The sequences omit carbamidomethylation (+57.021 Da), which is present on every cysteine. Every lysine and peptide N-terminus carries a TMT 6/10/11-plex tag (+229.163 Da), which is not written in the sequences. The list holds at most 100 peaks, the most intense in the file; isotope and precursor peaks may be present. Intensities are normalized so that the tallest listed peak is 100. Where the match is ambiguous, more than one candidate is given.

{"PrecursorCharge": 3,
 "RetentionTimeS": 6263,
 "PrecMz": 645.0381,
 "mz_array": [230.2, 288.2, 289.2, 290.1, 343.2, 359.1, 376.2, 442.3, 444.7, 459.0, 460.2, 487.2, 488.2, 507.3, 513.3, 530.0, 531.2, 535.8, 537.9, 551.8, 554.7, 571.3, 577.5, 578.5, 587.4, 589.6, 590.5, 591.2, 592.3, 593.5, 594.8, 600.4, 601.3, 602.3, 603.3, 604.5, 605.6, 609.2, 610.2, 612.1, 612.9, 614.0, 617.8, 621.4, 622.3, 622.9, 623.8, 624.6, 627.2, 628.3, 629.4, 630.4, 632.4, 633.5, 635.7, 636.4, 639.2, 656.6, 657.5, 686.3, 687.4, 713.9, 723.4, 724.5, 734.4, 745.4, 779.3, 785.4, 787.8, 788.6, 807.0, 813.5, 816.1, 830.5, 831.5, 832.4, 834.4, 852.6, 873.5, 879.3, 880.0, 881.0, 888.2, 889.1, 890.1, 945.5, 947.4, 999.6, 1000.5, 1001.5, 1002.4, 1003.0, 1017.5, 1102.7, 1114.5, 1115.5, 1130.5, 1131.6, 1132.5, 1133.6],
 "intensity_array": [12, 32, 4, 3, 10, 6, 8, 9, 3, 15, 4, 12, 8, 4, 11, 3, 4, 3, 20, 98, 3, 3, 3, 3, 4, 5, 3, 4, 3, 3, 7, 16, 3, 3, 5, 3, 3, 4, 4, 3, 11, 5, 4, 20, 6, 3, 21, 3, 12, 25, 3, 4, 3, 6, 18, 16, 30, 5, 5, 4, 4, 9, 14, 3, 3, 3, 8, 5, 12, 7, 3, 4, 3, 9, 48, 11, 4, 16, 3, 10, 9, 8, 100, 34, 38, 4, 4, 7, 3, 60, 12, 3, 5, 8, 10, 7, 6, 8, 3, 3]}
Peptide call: EEAKGEPINMK
Conf.: 0.99
Not ruled out: nothing close
Modified residues: only the fixed ones | Formula: C76[13C]12H148N17[15N]3O25S | Mass error: -1.8 ppm | Explained intensity: 30% | Bond coverage: 9 of 10 | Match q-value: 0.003 | Protein: Cytochrome P450 3A18 (Cyp3a18, Q64581) | Residues: 163-173 | Stretches of unproven order: A3-K4
Marked peaks: 376.2 (y1) | 459.0 (b4²⁺ or y8³⁺) | 487.2 (b5²⁺) | 507.3 (y2) | 551.8 (b6²⁺) | 600.4 (b7²⁺) | 621.4 (y3) | 622.3 (y3 13C) | 639.2 (precursor-H2O³⁺) | 713.9 (b9²⁺) | 723.4 (y9²⁺) | 734.4 (y4) | 787.8 (y10²⁺) | 831.5 (y5) | 832.4 (y5 13C) | 1017.5 (y7) | 1102.7 (b6)

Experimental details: The sample derives from Rattus norvegicus. Sample conditions: strain: Han Wistar (RjHan:WI); time: 12 weeks on diet; diet: CDAA and CSAA animals mixed in one TMT plex. Peptides were generated by digestion with trypsin. Fragment spectra were generated by CID and measured on Orbitrap Fusion Lumos. Expect fragment mass errors of up to 0.5 m/z.